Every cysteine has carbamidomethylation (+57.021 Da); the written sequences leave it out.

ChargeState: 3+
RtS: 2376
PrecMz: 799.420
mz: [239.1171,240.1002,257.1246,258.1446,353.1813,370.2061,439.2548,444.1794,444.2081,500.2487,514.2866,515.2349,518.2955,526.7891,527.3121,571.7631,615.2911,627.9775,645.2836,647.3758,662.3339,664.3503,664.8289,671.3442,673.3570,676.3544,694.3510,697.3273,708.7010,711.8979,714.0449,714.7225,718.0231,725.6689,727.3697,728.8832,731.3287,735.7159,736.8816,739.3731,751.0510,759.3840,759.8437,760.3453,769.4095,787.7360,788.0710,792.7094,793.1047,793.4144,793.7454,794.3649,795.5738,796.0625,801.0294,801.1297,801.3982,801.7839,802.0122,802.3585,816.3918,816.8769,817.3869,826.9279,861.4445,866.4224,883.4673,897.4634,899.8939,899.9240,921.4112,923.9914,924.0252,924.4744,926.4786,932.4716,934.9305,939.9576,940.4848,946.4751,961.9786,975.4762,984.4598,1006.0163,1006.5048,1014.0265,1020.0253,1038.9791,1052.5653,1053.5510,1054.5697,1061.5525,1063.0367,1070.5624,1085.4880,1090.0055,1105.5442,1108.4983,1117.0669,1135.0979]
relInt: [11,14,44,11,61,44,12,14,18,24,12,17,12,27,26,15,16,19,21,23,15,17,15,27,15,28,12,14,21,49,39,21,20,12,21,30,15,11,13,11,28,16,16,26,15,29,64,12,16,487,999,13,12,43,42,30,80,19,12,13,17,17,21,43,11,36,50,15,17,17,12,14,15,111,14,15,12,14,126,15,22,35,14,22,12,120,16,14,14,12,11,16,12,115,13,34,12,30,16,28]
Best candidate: QQLFNLDDEKLKPYFQLEK, 0.99
Modifications: none
Formula: C111H170N26O33
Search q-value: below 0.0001
Annotated peaks:
b2-H2O: 239.1171
b2-NH3: 240.1002
b2: 257.1246
y2-H2O: 258.1446
b3-NH3: 353.1813
b3: 370.2061
b4-NH3: 500.2487
y8++: 526.7891
y10++: 647.3758
y5: 664.3503
y16+++: 676.3544
y11++: 711.8979
y17+++: 714.0449
b6-NH3: 727.3697
b12++: 736.8816
y12++: 769.4095
prec-H2O+++: 793.4144
prec-NH3+++: 793.7454
y13++: 826.9279
y14++: 883.4673
y7: 924.4744
b15++: 940.4848
y16++: 1014.0265
y8: 1052.5653
y17-H2O++: 1061.5525
y17++: 1070.5624
b9-H2O: 1085.4880
b18-NH3++: 1117.0669

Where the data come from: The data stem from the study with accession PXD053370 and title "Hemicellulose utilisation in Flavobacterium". Biological source: Flavobacterium sp. F52. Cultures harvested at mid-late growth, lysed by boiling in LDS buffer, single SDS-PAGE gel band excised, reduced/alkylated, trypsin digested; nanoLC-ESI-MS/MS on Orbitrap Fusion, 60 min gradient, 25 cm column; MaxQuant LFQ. Sample details: material: whole cells; medium: minimal A medium with glucose. The enzyme used for digestion was trypsin. Instrument used: Orbitrap Fusion.